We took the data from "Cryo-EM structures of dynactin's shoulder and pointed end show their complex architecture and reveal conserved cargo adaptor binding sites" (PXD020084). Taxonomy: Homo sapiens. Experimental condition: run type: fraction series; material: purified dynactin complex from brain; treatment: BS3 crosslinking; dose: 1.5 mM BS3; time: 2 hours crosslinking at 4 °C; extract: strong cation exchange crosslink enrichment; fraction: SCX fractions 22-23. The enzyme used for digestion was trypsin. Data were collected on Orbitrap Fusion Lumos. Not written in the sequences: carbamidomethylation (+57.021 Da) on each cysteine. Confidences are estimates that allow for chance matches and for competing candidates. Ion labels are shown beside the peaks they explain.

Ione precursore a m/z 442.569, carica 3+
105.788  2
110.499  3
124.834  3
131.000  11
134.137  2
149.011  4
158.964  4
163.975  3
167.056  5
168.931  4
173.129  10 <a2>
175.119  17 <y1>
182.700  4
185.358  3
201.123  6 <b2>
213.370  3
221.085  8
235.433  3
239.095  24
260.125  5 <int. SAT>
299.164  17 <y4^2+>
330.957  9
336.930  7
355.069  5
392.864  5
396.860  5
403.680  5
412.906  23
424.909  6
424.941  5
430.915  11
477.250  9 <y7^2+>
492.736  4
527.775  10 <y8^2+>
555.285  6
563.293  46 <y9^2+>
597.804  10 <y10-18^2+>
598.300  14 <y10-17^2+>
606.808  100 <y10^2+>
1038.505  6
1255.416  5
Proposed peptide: ISATLQDRHER
Estimated probability: 0.99
Modifications: none | Theoretical neutral mass: 1324.6848 Da | Observed mass: 1324.685 Da | Residues the ladder does not order: L5-D7, R8-E10